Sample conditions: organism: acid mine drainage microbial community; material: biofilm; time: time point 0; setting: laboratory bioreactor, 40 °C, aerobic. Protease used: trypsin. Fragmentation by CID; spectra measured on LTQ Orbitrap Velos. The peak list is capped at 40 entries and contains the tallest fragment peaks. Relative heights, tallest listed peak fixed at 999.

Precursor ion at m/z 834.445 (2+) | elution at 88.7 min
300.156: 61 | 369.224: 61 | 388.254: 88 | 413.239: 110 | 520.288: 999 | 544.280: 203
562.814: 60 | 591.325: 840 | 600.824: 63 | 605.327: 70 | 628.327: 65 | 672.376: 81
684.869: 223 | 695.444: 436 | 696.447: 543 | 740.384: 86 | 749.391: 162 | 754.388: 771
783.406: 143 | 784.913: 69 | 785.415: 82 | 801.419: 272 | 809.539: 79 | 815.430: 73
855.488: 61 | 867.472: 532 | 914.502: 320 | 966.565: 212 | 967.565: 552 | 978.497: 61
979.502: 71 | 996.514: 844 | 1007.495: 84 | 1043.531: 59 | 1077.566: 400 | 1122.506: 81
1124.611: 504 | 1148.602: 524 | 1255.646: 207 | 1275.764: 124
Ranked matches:
1. VAELMKELYAPFTR (99%)
Modifications: none; Bond coverage: 10 of 13; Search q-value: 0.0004; Observed mass: 1666.875 Da; Residues whose order the peaks leave open: P11-R14
Peak identities: [(520.288, "y4"), (591.325, "y5"), (754.388, "y6"), (867.472, "y7"), (996.514, "y8"), (1124.611, "y9"), (562.814, "y9++"), (1255.646, "y10"), (628.327, "y10++"), (684.869, "y11++"), (749.391, "y12++"), (784.913, "y13++"), (300.156, "b3"), (413.239, "b4"), (544.280, "b5"), (672.376, "b6"), (801.419, "b7"), (914.502, "b8"), (1077.566, "b9"), (1148.602, "b10"), (978.497, "y8-H2O"), (740.384, "y12-H2O++"), (783.406, "b7-H2O"), (785.415, "y13++ iso1"), (979.502, "y8-H2O iso1")]